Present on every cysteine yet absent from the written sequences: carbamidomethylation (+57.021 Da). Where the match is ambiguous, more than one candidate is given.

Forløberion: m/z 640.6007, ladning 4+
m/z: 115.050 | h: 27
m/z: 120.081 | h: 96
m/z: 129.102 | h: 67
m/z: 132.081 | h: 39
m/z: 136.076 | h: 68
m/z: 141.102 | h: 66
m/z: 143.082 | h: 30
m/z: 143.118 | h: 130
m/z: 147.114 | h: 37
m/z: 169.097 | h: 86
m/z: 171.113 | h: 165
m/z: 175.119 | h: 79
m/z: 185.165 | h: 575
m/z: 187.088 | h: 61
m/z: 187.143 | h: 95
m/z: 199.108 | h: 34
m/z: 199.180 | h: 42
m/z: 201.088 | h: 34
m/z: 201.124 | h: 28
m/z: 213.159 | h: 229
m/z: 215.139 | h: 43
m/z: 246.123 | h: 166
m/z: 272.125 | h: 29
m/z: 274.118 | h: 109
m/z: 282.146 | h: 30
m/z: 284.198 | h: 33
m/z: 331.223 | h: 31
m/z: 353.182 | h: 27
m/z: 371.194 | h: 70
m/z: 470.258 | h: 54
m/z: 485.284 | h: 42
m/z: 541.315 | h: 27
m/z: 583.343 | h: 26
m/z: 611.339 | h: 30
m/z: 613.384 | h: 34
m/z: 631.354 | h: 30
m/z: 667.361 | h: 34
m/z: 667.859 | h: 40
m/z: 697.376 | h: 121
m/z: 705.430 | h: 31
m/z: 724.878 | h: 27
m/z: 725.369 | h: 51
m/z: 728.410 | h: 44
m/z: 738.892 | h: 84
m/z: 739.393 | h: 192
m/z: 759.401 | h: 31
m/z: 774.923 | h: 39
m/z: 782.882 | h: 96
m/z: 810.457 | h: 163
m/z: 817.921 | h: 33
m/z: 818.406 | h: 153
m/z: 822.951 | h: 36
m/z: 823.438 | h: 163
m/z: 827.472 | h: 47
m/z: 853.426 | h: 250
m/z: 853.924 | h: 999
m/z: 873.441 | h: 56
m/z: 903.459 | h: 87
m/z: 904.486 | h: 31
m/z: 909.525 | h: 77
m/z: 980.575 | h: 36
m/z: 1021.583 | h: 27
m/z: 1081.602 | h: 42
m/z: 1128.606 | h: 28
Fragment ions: [(120.081, "imm. F"), (143.118, "a2+"), (171.113, "b2+"), (175.119, "y1+"), (353.182, "b4-H2O+"), (371.194, "b4+"), (485.284, "y4+"), (613.384, "y5+"), (728.410, "y6+"), (810.457, "y7-NH3+"), (827.472, "y7+"), (909.525, "y8-NH3+"), (1021.583, "y18++"), (1128.606, "y10+")]
Likeliest peptide: VAAEFPDTKFIIVDSVVDKPNVR (confidence 90%)
Modifications: none | Bond coverage: 9 of 22 | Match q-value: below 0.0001 | Measured neutral mass: 2558.374 Da

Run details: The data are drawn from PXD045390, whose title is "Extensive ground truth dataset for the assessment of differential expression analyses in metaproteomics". Protein cleavage by trypsin. The mass spectrometer used was Orbitrap Exploris 480, with HCD as the fragmentation method.